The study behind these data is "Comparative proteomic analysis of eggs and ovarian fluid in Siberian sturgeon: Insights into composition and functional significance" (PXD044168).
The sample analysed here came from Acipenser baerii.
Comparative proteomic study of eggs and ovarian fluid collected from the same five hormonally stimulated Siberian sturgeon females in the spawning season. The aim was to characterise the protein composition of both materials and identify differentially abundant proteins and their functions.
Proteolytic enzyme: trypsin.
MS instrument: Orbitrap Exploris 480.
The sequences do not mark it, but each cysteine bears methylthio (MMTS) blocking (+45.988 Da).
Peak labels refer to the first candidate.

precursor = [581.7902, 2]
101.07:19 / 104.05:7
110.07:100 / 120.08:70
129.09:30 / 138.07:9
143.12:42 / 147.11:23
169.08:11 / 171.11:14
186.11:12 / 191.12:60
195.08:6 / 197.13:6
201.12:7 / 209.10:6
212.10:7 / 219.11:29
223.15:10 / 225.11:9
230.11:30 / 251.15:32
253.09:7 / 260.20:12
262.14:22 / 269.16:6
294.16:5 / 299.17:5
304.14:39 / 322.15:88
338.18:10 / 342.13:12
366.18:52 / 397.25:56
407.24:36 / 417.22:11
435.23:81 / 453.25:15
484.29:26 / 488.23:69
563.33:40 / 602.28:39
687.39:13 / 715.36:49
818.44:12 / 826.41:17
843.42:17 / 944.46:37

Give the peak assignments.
{"101.07": "Imm-Q", "120.08": "Imm-F", "147.11": "y1", "191.12": "a2", "262.14": "y2", "342.13": "int(PED)", "453.25": "int(QINP)", "488.23": "y4", "602.28": "y5", "715.36": "y6", "843.42": "y7", "944.46": "y8"}

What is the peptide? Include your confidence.
  AFTQINPEDK 0.99

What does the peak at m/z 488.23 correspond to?
m/z 488.23, ion y4, the last 4 residues (PEDK), charge 1+.